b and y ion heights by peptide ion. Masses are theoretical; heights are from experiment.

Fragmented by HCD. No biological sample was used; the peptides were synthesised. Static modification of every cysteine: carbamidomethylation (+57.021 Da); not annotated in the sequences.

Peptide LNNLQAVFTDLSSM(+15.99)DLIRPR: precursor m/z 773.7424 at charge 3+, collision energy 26
228.134	39	b2
272.172	2	y2
327.724	1	y5^2
342.177	43	b3
428.273	3	y3
455.261	15	b4
545.787	1	y9^2
583.320	4	b5
602.329	7	y10^2
654.357	2	b6
659.843	3	y11^2
710.367	10	y12^2
753.425	2	b7
783.901	40	y13^2
833.435	41	y14^2
868.954	85	y15^2
932.983	100	y16^2
989.525	30	y17^2
1046.546	46	y18^2
1103.568	9	y19^2

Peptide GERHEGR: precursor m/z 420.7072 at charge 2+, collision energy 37
175.119	73	y1
187.071	21	b2
232.140	100	y2
240.619	9	b4^2
249.625	43	y4^2
305.141	9	b5^2
327.675	31	y5^2
333.651	9	b6^2
343.172	69	b3
361.183	55	y3
392.196	2	y6^2
480.231	36	b4
498.242	85	y4
609.274	22	b5
666.295	11	b6

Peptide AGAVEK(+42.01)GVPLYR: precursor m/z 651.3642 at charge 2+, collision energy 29
129.066	3	b2
175.119	6	y1
200.103	29	b3
299.171	13	b4
338.182	5	y2
428.214	8	b5
437.761	6	y7^2
451.266	2	y3
502.282	6	y8^2
548.319	100	y4
551.816	6	y9^2
587.335	1	y10^2
598.320	7	b6
647.388	12	y5
655.341	8	b7
704.409	82	y6
754.409	9	b8
874.515	44	y7
1003.557	60	y8
1102.625	6	y9

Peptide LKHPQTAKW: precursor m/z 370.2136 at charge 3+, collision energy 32
190.126	4	b3^2
205.097	76	y1
242.186	36	b2
333.192	72	y2
365.698	40	y6^2
379.245	36	b3
404.229	20	y3
434.227	28	y7^2
505.277	32	y4
604.357	4	b5
633.336	20	y5
730.388	100	y6
867.447	4	y7

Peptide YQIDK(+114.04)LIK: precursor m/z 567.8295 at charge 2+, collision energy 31
147.113	20	y1
260.197	7	y2
292.129	48	b2
373.281	5	y3
405.213	3	b3
486.298	3	y7^2
615.419	15	y4
730.446	38	y5
762.378	2	b5
843.530	100	y6
875.462	5	b6
971.588	13	y7
988.546	3	b7

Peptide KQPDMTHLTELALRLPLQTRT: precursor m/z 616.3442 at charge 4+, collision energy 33
120.066	7	y1
257.161	7	b2
419.697	11	b7^2
469.241	1	b4
476.239	1	b8^2
505.273	1	y4
526.763	2	b9^2
545.628	1	b14^3
549.343	2	y9^2
584.862	9	y10^2
588.016	10	y15^3
618.357	1	y5
621.699	4	y16^3
641.404	16	y11^2
647.827	1	b11^2
665.379	9	y17^3
701.329	4	b6
703.721	10	y18^3
705.925	20	y12^2
715.410	9	y6
736.072	100	y19^3
756.449	66	y13^2
812.991	37	y14^2
828.494	2	y7
838.388	3	b7
881.520	24	y15^2
932.044	11	y16^2
997.564	5	y17^2
1055.078	6	y18^2

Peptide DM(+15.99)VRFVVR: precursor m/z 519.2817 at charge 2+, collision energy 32
175.119	100	y1
263.070	17	b2
274.187	8	y2
338.716	2	y5^2
373.256	10	y3
388.250	13	y6^2
461.768	96	y7^2
518.239	4	b4
520.324	35	y4
665.308	6	b5
764.376	21	b6
863.444	31	b7

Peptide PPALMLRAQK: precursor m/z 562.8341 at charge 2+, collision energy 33
147.113	12	y1
195.113	6	b2
266.150	6	b3
346.208	2	y3
379.234	5	b4
430.263	6	y7^2
465.781	5	y8^2
502.310	5	y4
510.274	3	b5
514.308	100	y9^2
615.394	10	y5
746.434	20	y6
779.460	2	b7
859.518	21	y7
930.555	29	y8
1027.608	46	y9

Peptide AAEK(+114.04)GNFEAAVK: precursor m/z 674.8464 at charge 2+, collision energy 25
143.081	14	b2
147.113	21	y1
246.181	14	y2
272.124	5	b3
317.218	11	y3
388.255	14	y4
514.262	32	b4
517.298	7	y5
539.288	41	y9^2
552.259	4	b10^2
571.283	6	b5
603.809	57	y10^2
639.328	24	y11^2
664.366	13	y6
778.409	14	y7
832.395	6	b7
835.431	100	y8
961.437	9	b8
1032.474	6	b9
1077.569	26	y9
1103.512	13	b10
1202.580	16	b11
1206.611	10	y10